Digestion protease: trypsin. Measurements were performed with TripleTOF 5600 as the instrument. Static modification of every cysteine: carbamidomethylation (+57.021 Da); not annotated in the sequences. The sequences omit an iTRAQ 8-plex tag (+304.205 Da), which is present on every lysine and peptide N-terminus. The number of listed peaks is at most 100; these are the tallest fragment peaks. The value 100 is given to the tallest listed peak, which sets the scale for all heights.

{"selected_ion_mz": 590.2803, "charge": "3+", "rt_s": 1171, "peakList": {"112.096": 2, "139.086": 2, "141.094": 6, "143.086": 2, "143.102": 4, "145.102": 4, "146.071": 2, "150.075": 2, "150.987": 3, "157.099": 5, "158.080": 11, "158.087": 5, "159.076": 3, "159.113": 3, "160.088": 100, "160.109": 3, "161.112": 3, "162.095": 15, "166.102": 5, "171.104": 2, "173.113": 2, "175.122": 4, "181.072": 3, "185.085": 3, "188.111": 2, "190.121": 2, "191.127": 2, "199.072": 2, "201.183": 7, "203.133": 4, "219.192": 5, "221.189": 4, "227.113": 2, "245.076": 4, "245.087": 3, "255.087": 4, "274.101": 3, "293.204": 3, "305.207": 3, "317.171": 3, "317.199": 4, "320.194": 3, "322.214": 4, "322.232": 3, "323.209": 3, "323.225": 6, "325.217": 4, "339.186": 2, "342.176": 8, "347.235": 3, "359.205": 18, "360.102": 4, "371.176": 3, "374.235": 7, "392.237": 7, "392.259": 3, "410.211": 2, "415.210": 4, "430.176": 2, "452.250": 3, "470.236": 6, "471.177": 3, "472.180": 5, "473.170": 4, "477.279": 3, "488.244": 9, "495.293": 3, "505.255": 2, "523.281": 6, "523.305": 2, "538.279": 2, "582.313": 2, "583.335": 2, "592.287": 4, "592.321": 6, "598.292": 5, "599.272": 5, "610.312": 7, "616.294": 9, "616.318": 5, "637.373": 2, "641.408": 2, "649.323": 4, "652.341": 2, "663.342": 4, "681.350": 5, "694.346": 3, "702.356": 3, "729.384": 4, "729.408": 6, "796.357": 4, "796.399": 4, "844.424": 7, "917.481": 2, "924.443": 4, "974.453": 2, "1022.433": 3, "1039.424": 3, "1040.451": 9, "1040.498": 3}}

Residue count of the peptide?
Peptide length = 13 residues.

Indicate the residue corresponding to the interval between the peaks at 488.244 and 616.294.
The peaks are 128.050 apart, matching glutamine (Q) with residue mass 128.059.

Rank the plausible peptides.
1) SMSADEDLQEPSR (confidence 99%)

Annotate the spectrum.
y1	175.122
SAD internal	274.101
y3-NH3	342.176
y3	359.205
DED internal	360.102
b1	392.237
y4-H2O	470.236
y4	488.244
a2	495.293
b2	523.281
a3	582.313
y5-H2O	598.292
y5-NH3	599.272
b3	610.312
y5	616.294
b4-H2O	663.342
b4	681.350
y6	729.384
y7	844.424
b7-H2O	1022.433
b7	1040.451

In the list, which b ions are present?
b1, b2, b3, b4 and b7.